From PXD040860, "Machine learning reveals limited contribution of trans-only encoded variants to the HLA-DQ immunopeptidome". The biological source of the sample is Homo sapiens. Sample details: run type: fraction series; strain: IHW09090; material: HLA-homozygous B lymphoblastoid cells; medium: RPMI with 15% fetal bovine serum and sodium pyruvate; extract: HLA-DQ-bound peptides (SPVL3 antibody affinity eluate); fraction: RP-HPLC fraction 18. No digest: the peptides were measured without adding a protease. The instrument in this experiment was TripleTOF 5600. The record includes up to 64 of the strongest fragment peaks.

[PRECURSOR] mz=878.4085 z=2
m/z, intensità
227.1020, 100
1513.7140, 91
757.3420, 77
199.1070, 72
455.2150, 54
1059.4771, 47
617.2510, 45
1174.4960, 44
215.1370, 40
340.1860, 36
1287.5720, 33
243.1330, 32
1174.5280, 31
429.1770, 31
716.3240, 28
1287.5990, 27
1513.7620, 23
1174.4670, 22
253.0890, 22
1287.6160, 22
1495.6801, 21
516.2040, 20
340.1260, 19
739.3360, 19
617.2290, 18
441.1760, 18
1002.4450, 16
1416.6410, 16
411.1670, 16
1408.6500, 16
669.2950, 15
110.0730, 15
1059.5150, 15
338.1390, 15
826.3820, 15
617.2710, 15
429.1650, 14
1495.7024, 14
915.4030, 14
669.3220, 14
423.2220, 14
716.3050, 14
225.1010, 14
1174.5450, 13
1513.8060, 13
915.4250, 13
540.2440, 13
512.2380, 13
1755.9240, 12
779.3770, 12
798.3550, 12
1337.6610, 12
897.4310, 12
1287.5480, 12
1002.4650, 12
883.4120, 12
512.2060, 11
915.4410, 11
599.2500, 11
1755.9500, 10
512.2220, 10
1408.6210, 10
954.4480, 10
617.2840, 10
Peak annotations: y4 at 429.1770, y5 at 516.2040, y6 at 617.2510, y7 at 716.3240, y9 at 915.4250, y10 at 1002.4450, y11 at 1059.4771, y12 at 1174.4960, y13 at 1287.5720, y14 at 1416.6410, y15++ at 757.3420, b2 at 243.1330, b3 at 340.1860, y4-H2O at 411.1670, y6-H2O at 599.2500, y8-H2O at 826.3820, y15-H2O at 1495.6801, a2 at 215.1370, SHD internal at 340.1260, TSHD internal at 441.1760, PELD internal at 455.2150, PELDG internal at 512.2380, Imm-H at 110.0730
Interpretation: IEPELDGSAQVTSHDAS
Confidence: 0.99
Modifications: none
Formula: C72H114N20O31
Cleavages seen: 11 of 16
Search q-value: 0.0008
Residues whose order the peaks leave open: I1-E2, A9-Q10, H14-S17